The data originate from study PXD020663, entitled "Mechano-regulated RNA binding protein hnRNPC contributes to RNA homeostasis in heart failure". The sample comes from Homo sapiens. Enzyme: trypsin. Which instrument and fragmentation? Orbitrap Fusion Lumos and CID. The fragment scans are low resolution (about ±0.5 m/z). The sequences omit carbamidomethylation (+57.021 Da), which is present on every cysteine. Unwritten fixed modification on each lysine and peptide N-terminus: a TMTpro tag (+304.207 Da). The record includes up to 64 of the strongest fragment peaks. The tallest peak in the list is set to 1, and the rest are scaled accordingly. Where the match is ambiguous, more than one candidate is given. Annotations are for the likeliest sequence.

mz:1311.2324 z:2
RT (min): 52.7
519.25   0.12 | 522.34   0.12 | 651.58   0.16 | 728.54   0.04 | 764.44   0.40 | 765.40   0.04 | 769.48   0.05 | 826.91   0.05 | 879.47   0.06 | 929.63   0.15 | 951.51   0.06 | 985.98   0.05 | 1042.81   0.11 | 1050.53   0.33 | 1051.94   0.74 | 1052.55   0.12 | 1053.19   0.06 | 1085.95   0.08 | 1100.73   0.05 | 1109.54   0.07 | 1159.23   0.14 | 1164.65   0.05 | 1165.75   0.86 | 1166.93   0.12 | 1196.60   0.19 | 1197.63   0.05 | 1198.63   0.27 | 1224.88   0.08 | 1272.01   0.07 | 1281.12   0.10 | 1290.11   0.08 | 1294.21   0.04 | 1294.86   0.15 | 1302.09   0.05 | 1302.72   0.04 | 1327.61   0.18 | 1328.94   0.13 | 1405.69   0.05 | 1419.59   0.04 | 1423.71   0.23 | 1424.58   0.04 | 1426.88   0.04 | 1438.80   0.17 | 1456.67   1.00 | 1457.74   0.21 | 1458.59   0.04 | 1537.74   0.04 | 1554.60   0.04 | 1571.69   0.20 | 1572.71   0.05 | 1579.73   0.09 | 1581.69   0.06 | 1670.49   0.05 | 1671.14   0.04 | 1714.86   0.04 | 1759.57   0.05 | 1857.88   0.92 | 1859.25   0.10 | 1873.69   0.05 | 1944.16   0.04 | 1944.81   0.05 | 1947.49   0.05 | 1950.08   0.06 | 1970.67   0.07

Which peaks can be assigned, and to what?
522.34 y2 | 651.58 y3 | 764.44 y4 | 879.47 y5 | 1198.63 y7 | 1327.61 y8 | 1456.67 y9 | 1571.69 y10 | 1051.94 y12++ | 1109.54 y13++ | 519.25 b2 | 951.51 b3 | 1050.53 b4 | 1165.75 b5 | 1294.86 b6 | 1423.71 b7 | 1579.73 b8 | 1857.88 b10 | 929.63 b10++ | 1085.95 b13++ | 1438.80 y9-H2O | 1554.60 y10-NH3 | 826.91 y11-H2O++ | 1405.69 b7-H2O | 1714.86 a9 | 1302.09 precursor-H2O++ | 765.40 y4 iso1 | 1166.93 b5 iso1 | 1424.58 b7 iso1 | 1457.74 y9 iso1 | 1572.71 y10 iso1

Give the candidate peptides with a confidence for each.
VDKVDEERYDIEAK
Match probability: 99%

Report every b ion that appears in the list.
b2, b3, b4, b5, b6, b7, b8, b10 and b13.

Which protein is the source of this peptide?
Troponin I, cardiac muscle (TNNI3, P19429), residues 104 to 117.

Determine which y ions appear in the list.
y2, y3, y4, y5, y7, y8, y9, y10, y12 and y13.

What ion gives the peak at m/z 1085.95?
You are looking at b13++ at m/z 1085.95, which corresponds to the first 13 residues (VDKVDEERYDIEA), charge 2+.